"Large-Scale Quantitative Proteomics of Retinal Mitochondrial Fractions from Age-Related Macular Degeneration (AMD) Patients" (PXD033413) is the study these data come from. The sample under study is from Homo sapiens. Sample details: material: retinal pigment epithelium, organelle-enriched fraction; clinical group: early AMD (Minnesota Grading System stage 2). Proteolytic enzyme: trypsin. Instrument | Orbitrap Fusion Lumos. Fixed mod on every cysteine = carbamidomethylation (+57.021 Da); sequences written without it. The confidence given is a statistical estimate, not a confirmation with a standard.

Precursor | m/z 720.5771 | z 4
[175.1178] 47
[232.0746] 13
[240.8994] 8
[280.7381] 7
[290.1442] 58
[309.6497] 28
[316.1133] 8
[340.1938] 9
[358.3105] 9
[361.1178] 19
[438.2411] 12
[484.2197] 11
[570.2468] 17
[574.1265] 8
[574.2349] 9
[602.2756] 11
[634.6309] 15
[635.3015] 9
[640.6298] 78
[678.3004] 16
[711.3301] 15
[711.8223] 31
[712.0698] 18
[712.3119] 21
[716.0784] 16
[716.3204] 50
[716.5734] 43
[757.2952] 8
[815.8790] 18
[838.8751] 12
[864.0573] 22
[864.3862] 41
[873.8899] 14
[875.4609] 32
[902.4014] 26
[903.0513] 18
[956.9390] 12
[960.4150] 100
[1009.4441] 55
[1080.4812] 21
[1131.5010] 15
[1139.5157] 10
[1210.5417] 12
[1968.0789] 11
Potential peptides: {"GRCEAVTADSRPHSPQYPHDGRDDR": "very likely, 90%"}
Matched intensity: 62% | Cleavages seen: 9 of 24 | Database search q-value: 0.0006 | Neutral mass: 2878.279 Da
Identified fragments: 175.1178 (y1), 290.1442 (y2), 309.6497 (y5++), 361.1178 (internal-CEA), 484.2197 (y8++), 574.2349 (b5), 602.2756 (b11++), 640.6298 (y16+++), 678.3004 (y11++), 716.0784 (prec-H2O++++), 716.3204 (b19+++), 838.8751 (y14++), 864.0573 (b23+++), 864.3862 (b23+++ M+1), 902.4014 (b24+++), 956.9390 (b17++), 960.4150 (b9), 1009.4441 (y17-NH3++), 1131.5010 (b20++)